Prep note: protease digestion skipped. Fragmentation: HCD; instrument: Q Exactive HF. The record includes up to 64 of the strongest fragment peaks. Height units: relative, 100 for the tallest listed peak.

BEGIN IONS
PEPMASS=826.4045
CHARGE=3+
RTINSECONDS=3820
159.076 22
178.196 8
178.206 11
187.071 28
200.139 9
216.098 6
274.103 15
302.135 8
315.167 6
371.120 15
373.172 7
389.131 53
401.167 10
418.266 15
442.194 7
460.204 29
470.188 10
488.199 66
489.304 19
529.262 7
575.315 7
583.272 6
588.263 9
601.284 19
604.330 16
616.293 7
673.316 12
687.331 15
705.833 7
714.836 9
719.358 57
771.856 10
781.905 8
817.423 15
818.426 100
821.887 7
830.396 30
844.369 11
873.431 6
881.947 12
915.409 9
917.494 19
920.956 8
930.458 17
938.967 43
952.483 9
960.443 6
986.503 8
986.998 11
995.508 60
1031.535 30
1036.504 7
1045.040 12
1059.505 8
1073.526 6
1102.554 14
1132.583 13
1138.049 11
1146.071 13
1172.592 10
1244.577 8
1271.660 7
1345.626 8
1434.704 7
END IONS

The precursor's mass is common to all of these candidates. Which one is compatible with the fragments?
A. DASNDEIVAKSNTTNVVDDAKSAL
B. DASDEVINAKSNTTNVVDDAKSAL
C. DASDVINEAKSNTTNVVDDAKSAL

(C)
How many b and y ions match? 22 for A, 24 for B and 29 for C.

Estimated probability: 0.99
Peak labels:
ion	m/z
a_2	159.076
b_2	187.071
int. AK	200.139
int. NT	216.098
b_3	274.103
int. SDV	302.135
int. TNV	315.167
b_4-18	371.120
int. ASDV	373.172
b_4	389.131
int. VDDA	401.167
y_4	418.266
a_5	460.204
b_5-18	470.188
b_5	488.199
y_5	489.304
b_6-18	583.272
b_6	601.284
y_6	604.330
b_13^2	673.316
b_14-18^2	714.836
y_7	719.358
b_15-18^2	771.856
y_15^2	781.905
y_16^2	817.423
y_8	818.426
b_16-17^2	821.887
b_16^2	830.396
b_8	844.369
y_17-17^2	873.431
y_17^2	881.947
b_9	915.409
y_9	917.494
y_18-17^2	930.458
y_18^2	938.967
y_19-18^2	986.503
y_19-17^2	986.998
y_19^2	995.508
y_10	1031.535
y_20^2	1045.040
y_21^2	1102.554
y_11	1132.583
b_22^2	1138.049
y_22^2	1146.071
y_23-18^2	1172.592
b_12	1244.577
b_13	1345.626
y_14	1434.704